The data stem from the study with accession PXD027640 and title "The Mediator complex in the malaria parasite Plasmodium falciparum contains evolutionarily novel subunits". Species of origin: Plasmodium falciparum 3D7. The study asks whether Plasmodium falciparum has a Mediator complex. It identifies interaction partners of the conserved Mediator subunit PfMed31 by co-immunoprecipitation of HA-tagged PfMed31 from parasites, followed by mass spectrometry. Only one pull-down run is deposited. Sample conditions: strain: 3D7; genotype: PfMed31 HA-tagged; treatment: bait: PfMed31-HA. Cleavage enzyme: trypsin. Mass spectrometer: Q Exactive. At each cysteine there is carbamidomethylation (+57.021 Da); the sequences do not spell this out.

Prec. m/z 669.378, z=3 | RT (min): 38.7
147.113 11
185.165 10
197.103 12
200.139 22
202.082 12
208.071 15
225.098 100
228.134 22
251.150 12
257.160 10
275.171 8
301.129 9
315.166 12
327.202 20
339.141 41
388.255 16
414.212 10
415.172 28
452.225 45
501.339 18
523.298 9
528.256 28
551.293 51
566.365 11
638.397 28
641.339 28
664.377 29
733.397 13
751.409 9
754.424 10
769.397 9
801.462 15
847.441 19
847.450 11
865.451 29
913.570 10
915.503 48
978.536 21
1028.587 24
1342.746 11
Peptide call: SHNLVLSNLINYHLLQK, near certain
Modifications: none
Molecular formula: C91H148N26O25
Theoretical neutral mass: 2005.1109 Da
Cleavages seen: 15 of 16
Protein: Mediator of RNA polymerase II transcription subunit 14 (PF3D7_0709300, Q8IBZ6)
Location: 234-250
Observed mass: 2005.112 Da
Residues whose order the peaks leave open: S1-H2
Fragment ions: y1 (147.113), a2 (197.103), int. NL-CO (200.139), int. SN (202.082), b2 (225.098), int. NL (228.134), int. HL (251.150), y2-H2O (257.160), y2 (275.171), int. YH (301.129), int. LSN (315.166), int. NLV (327.202), b3 (339.141), y3 (388.255), int. YHL (414.212), int. NYH (415.172), b4 (452.225), y4 (501.339), a5 (523.298), int. INYH (528.256), b5 (551.293), y5 (638.397), b6 (664.377), b7-H2O (733.397), b7 (751.409), y6 (801.462), b8-H2O (847.441), b8 (865.451), y7 (915.503), b9 (978.536), y8 (1028.587), y11 (1342.746)